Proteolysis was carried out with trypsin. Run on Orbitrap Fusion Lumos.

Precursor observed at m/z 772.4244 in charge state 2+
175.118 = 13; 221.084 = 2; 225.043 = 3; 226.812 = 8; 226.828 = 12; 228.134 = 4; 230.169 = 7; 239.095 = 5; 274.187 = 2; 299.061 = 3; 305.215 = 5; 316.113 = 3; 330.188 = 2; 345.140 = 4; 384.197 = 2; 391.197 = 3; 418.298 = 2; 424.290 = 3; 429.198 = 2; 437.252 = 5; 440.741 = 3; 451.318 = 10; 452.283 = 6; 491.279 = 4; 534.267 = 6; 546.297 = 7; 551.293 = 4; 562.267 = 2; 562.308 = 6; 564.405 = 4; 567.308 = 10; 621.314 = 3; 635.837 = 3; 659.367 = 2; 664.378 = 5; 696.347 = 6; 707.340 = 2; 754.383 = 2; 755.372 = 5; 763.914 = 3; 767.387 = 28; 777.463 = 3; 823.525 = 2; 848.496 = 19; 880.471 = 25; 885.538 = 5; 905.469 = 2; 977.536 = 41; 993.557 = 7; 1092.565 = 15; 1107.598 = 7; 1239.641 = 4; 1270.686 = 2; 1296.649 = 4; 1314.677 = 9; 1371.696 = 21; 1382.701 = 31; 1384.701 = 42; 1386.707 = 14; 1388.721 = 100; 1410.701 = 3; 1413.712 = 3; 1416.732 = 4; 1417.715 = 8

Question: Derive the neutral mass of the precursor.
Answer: Result 1542.834 Da; calc: (m/z − 1.00728) × 2.

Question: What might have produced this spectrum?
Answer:
1. [+304.2071]-FDEAIINYVR: very strong

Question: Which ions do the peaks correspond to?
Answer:
- y(1), 175.12
- y(2), 274.19
- whole tag, 305.22
- int(DEA), 316.11
- int(INY), 391.20
- a(1), 424.29
- int(DEAI), 429.20
- y(3), 437.25
- b(1), 452.28
- y(4)-NH3, 534.27
- y(4), 551.29
- b(2), 567.31
- y(5), 664.38
- b(3), 696.35
- precursor-NH3 2+, 763.91
- b(4), 767.39
- y(6), 777.46
- y(7), 848.50
- b(5), 880.47
- y(8), 977.54
- b(6), 993.56
- y(9), 1092.57
- b(7), 1107.60

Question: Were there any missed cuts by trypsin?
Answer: No missed sites.

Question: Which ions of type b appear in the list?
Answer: b1, b2, b3, b4, b5, b6 and b7.